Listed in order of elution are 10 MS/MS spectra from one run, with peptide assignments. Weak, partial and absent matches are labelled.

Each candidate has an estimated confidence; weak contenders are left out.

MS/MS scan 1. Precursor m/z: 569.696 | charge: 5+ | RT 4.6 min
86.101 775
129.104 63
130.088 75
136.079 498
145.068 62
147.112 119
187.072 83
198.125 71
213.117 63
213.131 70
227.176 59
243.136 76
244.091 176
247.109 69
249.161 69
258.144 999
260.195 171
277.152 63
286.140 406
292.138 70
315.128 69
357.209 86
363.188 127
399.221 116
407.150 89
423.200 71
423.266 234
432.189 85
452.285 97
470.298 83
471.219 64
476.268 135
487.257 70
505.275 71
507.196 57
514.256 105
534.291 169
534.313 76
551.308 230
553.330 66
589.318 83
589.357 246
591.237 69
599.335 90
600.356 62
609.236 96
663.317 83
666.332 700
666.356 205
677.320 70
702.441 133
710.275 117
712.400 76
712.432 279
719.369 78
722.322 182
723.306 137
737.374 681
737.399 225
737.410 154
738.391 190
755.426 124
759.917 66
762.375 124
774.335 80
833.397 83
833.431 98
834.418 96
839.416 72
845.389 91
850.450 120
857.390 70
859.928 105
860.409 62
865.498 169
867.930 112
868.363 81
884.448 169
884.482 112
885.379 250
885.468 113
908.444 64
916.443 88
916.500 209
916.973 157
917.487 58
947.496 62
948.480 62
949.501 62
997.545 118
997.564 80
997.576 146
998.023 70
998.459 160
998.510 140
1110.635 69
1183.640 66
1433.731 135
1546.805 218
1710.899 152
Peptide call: (cam)-DILDKIELIGNENHGLYLADQYIK (medium)
Explained peaks:
y1-NH3	130.09
immonium Y	136.08
y1	147.11
a2	258.14
y2	260.20
b2	286.14
internal ADQ	315.13
b3	399.22
y3	423.27
internal ILDK	470.30
b4	514.26
y4-NH3	534.29
y5	666.36
y6-H2O	719.37
y6	737.37
b6-H2O	737.41
b6-NH3	738.39
b6	755.43
y7-NH3	833.43
y14++	839.42
b15++	859.93
y15++	867.93
b7	884.48
b8	997.56
b17++	998.02
b9	1110.64
y10	1183.64

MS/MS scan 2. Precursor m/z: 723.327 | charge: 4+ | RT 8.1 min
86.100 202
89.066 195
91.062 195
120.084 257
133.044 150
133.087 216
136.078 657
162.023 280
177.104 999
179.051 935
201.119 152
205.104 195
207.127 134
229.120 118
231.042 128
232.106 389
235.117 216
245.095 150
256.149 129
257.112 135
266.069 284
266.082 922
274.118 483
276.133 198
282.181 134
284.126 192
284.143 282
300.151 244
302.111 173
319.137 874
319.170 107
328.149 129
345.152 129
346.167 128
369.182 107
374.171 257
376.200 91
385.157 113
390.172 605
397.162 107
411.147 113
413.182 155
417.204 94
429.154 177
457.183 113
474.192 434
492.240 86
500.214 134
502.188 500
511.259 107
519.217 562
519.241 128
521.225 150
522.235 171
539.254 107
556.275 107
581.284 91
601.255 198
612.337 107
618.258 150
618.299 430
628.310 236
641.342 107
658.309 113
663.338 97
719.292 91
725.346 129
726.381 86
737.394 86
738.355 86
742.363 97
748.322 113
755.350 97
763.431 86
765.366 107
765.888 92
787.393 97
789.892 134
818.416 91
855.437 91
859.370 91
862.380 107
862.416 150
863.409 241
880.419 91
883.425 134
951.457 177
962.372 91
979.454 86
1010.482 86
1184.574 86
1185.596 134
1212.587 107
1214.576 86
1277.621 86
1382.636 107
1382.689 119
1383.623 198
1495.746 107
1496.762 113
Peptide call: (cam)-FNAEVFPWESKPHPFEFITTYSC(cam) (low)
Explained peaks:
immonium L/I	86.10
immonium F	120.08
immonium C(cam)	133.04
immonium Y	136.08
a1	177.10
y1	179.05
y2	266.08
b2-NH3	302.11
b2	319.14
internal PFE	374.17
b3	390.17
internal PWE	413.18
y3	429.15
internal PWES	500.21
b4-NH3	502.19
b4	519.22
b5-NH3	601.26
b5	618.30
internal PWESK	628.31
b6-NH3	748.32
b6	765.37
b7	862.42
y21-H2O++	1277.62
y11-H2O	1383.62

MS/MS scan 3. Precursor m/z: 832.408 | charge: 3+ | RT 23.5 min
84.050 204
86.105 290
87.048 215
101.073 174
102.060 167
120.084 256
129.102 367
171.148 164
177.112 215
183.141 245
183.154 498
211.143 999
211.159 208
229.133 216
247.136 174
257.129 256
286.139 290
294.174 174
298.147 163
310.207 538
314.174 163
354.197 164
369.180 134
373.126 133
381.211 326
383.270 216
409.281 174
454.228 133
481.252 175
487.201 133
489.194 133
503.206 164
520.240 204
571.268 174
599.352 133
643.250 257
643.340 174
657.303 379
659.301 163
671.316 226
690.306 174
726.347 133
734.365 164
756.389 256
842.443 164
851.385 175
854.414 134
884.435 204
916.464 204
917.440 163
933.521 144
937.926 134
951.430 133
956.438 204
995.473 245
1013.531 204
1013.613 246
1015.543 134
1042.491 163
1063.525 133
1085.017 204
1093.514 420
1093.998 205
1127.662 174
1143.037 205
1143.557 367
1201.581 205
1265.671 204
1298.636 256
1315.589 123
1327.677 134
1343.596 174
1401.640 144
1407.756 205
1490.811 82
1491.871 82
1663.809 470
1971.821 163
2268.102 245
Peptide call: PLVVVDFAHTTDGMQQVFESFK (fairly high)
Mods: none
Explained peaks:
immonium F	120.08
y1-H2O	129.10
b2	211.14
y2	294.17
b3	310.21
y3	381.21
b4	409.28
y6	756.39
y7	884.44
y8-NH3	995.47
y19-NH3++	1085.02
y19++	1093.51
y20++	1143.04
y9	1143.56
y11	1315.59
y20-NH3	2268.10

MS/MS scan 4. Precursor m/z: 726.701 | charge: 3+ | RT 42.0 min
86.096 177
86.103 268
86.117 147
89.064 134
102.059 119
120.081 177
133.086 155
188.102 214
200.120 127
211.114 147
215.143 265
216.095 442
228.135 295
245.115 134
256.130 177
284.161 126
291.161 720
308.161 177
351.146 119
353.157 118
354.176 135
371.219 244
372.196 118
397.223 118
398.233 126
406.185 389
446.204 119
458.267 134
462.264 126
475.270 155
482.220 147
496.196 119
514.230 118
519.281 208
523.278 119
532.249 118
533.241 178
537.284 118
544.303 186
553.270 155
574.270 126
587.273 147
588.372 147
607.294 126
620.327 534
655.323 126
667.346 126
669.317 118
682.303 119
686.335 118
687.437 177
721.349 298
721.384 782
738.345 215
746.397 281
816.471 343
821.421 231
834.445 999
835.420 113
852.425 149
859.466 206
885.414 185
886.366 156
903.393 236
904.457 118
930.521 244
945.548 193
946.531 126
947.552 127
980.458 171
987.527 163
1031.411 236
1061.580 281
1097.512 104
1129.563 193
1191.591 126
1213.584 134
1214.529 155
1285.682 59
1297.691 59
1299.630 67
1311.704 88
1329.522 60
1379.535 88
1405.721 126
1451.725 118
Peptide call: NTTQSLEEITNIITTIDSK(cam) (very low); NTTQSLEEITNIITTID(cam)SK (very low)
The peaks do not settle the modification site.
Explained peaks for the first candidate:
immonium L/I	86.10
a2	188.10
b2	216.10
y2	291.16
b5-H2O	514.23
y4	519.28
y5	620.33
y6	721.38
y7	834.45
b8-NH3	886.37
b8	903.39
y8-NH3	930.52
y8	947.55
y9	1061.58
b11-H2O	1213.58
b11-NH3	1214.53

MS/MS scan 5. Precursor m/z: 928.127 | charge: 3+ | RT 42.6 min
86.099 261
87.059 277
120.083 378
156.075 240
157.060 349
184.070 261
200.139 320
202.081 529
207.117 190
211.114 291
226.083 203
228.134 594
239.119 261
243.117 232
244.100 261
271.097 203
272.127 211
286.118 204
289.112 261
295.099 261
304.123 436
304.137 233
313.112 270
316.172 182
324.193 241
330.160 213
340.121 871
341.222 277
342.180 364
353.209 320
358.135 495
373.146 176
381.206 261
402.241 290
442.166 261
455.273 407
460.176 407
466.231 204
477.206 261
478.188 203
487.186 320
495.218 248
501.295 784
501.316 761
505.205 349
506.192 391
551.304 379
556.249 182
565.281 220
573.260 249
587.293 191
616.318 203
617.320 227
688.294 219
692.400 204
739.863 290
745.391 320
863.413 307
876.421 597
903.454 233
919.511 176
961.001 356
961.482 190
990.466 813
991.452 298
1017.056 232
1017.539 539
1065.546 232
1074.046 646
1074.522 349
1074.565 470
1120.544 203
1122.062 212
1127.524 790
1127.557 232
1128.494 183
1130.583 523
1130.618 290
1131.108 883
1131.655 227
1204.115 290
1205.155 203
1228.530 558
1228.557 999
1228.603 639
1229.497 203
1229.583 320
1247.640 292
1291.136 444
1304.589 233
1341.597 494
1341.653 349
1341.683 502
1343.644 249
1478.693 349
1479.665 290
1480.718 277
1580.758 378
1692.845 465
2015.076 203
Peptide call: (cam)-GSSSFLNLNILTHLTHNMEDVLNR (medium)
Explained peaks:
immonium L/I	86.10
immonium F	120.08
b2-H2O	184.07
b2	202.08
b3-H2O	271.10
b3	289.11
b4-H2O	358.14
y3	402.24
y4	501.32
b5-H2O	505.21
y12++	739.86
y6	745.39
b8	863.41
y7	876.42
y15++	903.45
y8	990.47
y18-NH3++	1065.55
y18++	1074.05
y19-NH3++	1122.06
y9	1127.52
y19++	1130.58
y20++	1204.12
y10	1228.56
b22++	1247.64
y22++	1291.14
y11	1341.65
y12	1478.69
y14	1692.85
y17-H2O	2015.08

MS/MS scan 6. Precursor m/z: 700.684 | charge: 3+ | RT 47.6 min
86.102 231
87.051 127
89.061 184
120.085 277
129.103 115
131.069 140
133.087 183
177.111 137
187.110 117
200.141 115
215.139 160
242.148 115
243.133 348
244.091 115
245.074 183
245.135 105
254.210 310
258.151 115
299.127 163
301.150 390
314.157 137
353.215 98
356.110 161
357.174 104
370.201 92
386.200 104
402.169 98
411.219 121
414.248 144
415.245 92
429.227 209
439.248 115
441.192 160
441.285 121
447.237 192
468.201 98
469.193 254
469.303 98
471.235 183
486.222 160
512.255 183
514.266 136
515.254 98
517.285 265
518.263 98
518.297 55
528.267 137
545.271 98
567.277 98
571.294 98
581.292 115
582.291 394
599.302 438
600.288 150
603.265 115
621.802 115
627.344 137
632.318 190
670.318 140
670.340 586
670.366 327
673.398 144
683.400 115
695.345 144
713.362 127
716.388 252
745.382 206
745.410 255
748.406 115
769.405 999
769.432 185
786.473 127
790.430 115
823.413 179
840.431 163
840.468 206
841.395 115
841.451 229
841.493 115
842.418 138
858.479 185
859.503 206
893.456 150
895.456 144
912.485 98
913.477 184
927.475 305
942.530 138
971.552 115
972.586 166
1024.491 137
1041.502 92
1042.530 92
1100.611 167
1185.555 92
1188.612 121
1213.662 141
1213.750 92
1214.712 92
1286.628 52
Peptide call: QDELLLEAFNSAVAANIGN(-nh3)K (very low)
Explained peaks:
y1-H2O	129.10
internal AVA	242.15
b2	244.09
y3	301.15
b3-NH3	356.11
b4-H2O	468.20
b4-NH3	469.19
internal ELLL	469.30
b4	486.22
y11-H2O++	512.26
b5-H2O	581.29
y6-NH3	582.29
b5	599.30
y13-NH3++	621.80
y7	670.34
y8	769.43
b7-H2O	823.41
y9	840.47
b8-NH3	895.46
b8	912.49
y10	927.48
y11-NH3	1024.49
y12	1188.61

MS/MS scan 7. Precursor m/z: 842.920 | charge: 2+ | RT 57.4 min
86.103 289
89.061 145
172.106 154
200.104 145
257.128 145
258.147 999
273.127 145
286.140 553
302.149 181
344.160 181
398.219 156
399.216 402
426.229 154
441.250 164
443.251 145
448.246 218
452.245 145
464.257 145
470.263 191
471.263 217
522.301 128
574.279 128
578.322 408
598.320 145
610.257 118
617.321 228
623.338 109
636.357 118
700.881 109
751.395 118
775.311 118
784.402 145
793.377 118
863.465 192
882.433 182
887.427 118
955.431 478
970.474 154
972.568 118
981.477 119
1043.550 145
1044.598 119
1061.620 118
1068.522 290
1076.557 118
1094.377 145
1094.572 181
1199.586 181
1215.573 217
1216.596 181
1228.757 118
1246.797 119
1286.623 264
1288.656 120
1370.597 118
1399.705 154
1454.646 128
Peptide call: (cam)-DILAFLEEVENHAK (very low); D(cam)ILAFLEEVENHAK (very low)
The peaks do not settle the modification site.
Explained peaks for the first candidate:
b2	286.14
b3	399.22
b4-H2O	452.25
b4	470.26
b5	617.32
y8	955.43
b8-H2O	970.47
y9	1068.52
y10	1215.57
b10	1216.60
y11	1286.62
y12	1399.71

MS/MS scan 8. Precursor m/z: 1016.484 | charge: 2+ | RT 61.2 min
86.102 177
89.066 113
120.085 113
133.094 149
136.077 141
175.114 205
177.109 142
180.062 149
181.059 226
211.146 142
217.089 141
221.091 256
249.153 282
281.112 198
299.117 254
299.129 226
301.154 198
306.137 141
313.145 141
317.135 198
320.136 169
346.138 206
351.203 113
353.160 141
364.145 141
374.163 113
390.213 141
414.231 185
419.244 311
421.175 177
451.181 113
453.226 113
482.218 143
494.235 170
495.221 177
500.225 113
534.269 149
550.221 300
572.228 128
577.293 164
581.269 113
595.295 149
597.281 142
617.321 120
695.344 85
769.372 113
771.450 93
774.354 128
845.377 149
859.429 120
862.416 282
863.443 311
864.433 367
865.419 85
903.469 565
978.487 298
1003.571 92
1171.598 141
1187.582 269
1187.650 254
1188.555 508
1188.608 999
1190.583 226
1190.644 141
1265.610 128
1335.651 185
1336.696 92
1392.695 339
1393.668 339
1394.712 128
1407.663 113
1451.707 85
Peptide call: LYDTFGFPLDLTN(deam)DMLR (medium)
Explained peaks:
immonium Y	136.08
y3	419.24
y4	534.27
y7	863.44
y10	1188.61
y11	1335.65
y12	1392.70

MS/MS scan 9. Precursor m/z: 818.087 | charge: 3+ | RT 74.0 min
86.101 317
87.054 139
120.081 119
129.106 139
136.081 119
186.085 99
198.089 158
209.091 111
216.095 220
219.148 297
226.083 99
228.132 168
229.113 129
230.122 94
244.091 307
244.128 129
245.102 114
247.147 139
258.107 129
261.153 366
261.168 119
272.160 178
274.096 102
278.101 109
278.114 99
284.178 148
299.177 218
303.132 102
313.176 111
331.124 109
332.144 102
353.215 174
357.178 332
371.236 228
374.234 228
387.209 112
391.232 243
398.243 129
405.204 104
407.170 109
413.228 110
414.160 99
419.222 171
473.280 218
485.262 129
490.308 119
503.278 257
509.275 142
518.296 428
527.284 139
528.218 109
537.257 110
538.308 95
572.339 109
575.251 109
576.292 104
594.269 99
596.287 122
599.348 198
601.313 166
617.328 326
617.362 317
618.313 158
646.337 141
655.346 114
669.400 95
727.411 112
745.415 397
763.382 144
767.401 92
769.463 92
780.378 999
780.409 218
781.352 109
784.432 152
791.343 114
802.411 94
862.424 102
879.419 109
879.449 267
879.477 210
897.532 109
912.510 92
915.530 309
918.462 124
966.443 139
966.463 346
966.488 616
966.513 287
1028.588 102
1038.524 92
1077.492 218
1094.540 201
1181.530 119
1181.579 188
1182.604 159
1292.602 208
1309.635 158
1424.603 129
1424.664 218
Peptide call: VFTGLVQGIIDQSQSVYNELNK (high)
Mods: none
Explained peaks:
immonium N	87.05
immonium F	120.08
internal QS	216.10
a2	219.15
internal VQ	228.13
internal DQ	244.09
y2-NH3	244.13
b2	247.15
y2	261.15
internal TGL	272.16
internal YN	278.11
internal SQS	303.13
internal DQS	331.12
internal IDQ	357.18
y3	374.23
b4-H2O	387.21
y4	503.28
b5	518.30
b6-H2O	599.35
y5	617.33
b6	617.36
b7-H2O	727.41
b7	745.42
y6	780.38
b8-H2O	784.43
y7-NH3	862.42
y7	879.45
b9-H2O	897.53
b9	915.53
y16++	918.46
y8	966.49
y9	1094.54
y10	1181.58
y11-NH3	1292.60
y11	1309.64
y12	1424.66

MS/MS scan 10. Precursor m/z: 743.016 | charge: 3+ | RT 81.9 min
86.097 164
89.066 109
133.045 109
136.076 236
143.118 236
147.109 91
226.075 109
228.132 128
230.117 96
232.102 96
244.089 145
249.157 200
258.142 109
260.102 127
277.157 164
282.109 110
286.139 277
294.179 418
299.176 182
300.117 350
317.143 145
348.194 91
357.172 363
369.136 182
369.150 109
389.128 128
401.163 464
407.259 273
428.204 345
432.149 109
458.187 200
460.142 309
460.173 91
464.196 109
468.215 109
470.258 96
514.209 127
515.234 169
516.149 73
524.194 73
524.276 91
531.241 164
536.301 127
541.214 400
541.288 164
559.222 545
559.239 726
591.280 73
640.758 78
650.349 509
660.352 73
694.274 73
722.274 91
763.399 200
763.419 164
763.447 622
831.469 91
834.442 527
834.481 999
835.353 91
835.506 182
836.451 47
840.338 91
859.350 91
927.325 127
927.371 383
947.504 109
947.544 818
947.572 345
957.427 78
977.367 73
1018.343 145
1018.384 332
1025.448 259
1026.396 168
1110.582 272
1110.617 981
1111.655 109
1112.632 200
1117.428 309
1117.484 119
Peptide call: (cam)-IDDGTPSDC(cam)VYLAINELFK (medium)
Explained peaks:
immonium L/I	86.10
immonium Y	136.08
a1	143.12
internal IN	228.13
a2	258.14
y2-NH3	277.16
internal PSD-H2O	282.11
b2	286.14
y2	294.18
internal PSD	300.12
internal YLA	348.19
internal DDGT	389.13
b3	401.16
y3	407.26
b4	458.19
internal INEL	470.26
a5	531.24
y4	536.30
b5	559.24
y5	650.35
internal PSDC(cam)VY	722.27
y6	763.45
y7	834.48
b8-H2O	840.34
y8	947.54
b9	1018.38
y9	1110.62
b10	1117.43

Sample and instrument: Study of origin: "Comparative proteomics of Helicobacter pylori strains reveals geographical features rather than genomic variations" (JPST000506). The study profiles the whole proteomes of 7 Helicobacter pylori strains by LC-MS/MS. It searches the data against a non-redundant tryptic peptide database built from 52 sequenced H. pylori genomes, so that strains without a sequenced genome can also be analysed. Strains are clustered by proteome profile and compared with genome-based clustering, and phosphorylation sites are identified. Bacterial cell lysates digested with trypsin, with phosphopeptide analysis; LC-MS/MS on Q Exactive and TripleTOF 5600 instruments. Sample details: organism: Helicobacter pylori. The proteins had been digested by trypsin.